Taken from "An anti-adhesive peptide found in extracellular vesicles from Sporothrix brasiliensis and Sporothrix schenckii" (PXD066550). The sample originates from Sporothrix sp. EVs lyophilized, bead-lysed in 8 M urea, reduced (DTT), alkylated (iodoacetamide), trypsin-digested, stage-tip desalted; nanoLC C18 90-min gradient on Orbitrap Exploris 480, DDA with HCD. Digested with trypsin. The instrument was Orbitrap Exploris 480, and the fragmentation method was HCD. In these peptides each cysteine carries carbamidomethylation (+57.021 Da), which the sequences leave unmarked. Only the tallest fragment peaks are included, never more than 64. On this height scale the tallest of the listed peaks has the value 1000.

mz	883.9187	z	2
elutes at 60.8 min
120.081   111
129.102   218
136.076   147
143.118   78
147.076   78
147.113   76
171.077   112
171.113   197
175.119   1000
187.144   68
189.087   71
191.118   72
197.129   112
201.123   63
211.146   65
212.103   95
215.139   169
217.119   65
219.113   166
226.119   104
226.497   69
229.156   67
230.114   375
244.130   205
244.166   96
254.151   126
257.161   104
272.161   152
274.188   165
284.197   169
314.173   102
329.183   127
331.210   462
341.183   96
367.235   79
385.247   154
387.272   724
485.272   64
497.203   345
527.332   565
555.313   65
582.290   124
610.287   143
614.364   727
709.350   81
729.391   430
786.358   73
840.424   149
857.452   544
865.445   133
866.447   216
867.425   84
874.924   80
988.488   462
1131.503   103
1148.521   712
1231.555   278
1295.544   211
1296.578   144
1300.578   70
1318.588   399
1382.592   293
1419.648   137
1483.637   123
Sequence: LGLTSM(+15.99)CMQDSPVGVR
Certainty: almost certain, 99%
Molecular formula: C71H123N21O25S3
Monoisotopic mass: 1765.8161 Da
Explained intensity: 63%
Cleavages seen: 12 of 15
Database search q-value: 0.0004
Residues whose order the peaks leave open: L1-G2, S5-M6, P12-V13
Assigned peaks:
120.081   111 <unknown>
129.102   218 <unknown>
136.076   147 <unknown>
143.118   78 <a2>
147.076   78 <unknown>
147.113   76 <unknown>
171.077   112 <internal TS-H2O>
171.113   197 <b2>
175.119   1000 <y1>
187.144   68 <internal LT-CO>
189.087   71 <internal TS>
191.118   72 <unknown>
197.129   112 <internal PV>
201.123   63 <unknown>
211.146   65 <unknown>
212.103   95 <unknown>
215.139   169 <internal LT>
217.119   65 <unknown>
219.113   166 <unknown>
226.119   104 <unknown>
226.497   69 <unknown>
229.156   67 <unknown>
230.114   375 <unknown>
244.130   205 <unknown>
244.166   96 <unknown>
254.151   126 <internal PVG>
257.161   104 <y2-NH3>
272.161   152 <internal GLT>
274.188   165 <y2>
284.197   169 <b3>
314.173   102 <unknown>
329.183   127 <unknown>
331.210   462 <y3>
341.183   96 <internal SPVG>
367.235   79 <b4-H2O>
385.247   154 <b4>
387.272   724 <unknown>
485.272   64 <unknown>
497.203   345 <unknown>
527.332   565 <y5>
555.313   65 <b6-CH4SO>
582.290   124 <unknown>
610.287   143 <unknown>
614.364   727 <y6>
709.350   81 <unknown>
729.391   430 <y7>
786.358   73 <unknown>
840.424   149 <y8-NH3>
857.452   544 <y8>
865.445   133 <unknown>
866.447   216 <unknown>
867.425   84 <unknown>
874.924   80 <unknown>
988.488   462 <y9>
1131.503   103 <y10-NH3>
1148.521   712 <y10>
1231.555   278 <y11-CH4SO>
1295.544   211 <unknown>
1296.578   144 <unknown>
1300.578   70 <unknown>
1318.588   399 <y12-CH4SO>
1382.592   293 <y12>
1419.648   137 <y13-CH4SO>
1483.637   123 <y13>